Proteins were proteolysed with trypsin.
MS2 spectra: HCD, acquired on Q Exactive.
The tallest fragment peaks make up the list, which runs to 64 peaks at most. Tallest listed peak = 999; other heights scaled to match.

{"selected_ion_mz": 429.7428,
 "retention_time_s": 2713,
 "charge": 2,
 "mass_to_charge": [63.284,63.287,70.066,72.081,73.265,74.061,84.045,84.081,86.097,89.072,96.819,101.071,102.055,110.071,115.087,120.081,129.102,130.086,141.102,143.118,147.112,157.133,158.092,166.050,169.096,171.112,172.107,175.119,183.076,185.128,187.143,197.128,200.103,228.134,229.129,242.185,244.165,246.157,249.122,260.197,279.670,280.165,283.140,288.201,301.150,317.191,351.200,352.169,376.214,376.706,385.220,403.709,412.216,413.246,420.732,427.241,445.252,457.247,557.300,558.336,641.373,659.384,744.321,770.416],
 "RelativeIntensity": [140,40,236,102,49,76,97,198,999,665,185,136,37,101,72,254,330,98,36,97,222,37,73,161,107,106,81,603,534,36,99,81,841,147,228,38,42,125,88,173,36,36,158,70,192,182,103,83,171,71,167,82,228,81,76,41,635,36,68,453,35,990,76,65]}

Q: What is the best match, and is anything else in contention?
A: AQTIQAAR (0.99)

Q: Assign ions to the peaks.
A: Imm-T 74.06; Imm-Q-NH3 84.05; Imm-L/I 86.10; Imm-Q 101.07; y1-NH3 158.09; a2 172.11; y1 175.12; b2-NH3 183.08; b2 200.10; y2-NH3 229.13; y2 246.16; y5(2+) 279.67; b3-H2O 283.14; b3 301.15; y3 317.19; y7-H2O(2+) 385.22; y4-H2O 427.24; y4 445.25; y5 558.34; y6-H2O 641.37; y6 659.38; y7-NH3 770.42

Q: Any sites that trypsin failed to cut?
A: No.

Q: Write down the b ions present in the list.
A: b2 and b3.